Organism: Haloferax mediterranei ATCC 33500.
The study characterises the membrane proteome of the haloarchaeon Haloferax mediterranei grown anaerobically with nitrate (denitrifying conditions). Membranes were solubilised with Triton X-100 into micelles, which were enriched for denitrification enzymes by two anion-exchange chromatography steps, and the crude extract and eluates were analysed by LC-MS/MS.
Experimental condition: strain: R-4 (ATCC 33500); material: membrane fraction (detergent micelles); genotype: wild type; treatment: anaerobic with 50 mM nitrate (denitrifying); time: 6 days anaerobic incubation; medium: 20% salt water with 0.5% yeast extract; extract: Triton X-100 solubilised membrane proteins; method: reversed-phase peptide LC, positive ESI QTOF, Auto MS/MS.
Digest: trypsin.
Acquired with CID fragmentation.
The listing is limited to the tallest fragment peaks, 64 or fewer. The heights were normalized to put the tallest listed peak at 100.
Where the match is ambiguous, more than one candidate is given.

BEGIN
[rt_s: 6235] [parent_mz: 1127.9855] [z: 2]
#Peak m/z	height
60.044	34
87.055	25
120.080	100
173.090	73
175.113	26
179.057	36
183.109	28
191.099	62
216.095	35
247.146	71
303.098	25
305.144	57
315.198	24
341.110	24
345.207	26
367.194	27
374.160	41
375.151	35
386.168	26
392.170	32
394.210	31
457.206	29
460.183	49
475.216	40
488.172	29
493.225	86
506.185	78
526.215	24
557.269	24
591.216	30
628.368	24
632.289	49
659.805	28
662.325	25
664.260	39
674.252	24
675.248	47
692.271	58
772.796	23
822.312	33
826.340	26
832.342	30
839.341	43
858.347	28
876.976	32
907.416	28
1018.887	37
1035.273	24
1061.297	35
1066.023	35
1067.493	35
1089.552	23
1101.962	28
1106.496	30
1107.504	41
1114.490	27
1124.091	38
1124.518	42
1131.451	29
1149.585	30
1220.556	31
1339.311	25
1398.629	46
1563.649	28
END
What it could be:
  ENDFWFYEGAEQFVTSNTA - 90%
Modifications: none
Calculated monoisotopic mass: 2253.9491 Da
Precursor mass error: +3.3 ppm
Matched intensity: 50%
Backbone bonds with an ion: 8 of 18
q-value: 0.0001
Source protein: Uncharacterized protein (HFX_2807, I3R8C0)
Protein positions: 88-106
Explained peaks:
ion	m/z
imm S	60.044
imm N	87.055
imm F	120.080
y2-18	173.090
y2	191.099
a2	216.095
y3	305.144
b3-18	341.110
y4-18	374.160
y4-17	375.151
internal GAEQ	386.168
y5-18	475.216
b4-18	488.172
y5	493.225
b4	506.185
b5-18	674.252
b5-17	675.248
b5	692.271
b6-17	822.312
b6	839.341
y10	1067.493
y11-18	1106.496
y11-17	1107.504
y11	1124.518
b8	1131.451
y13-18	1398.629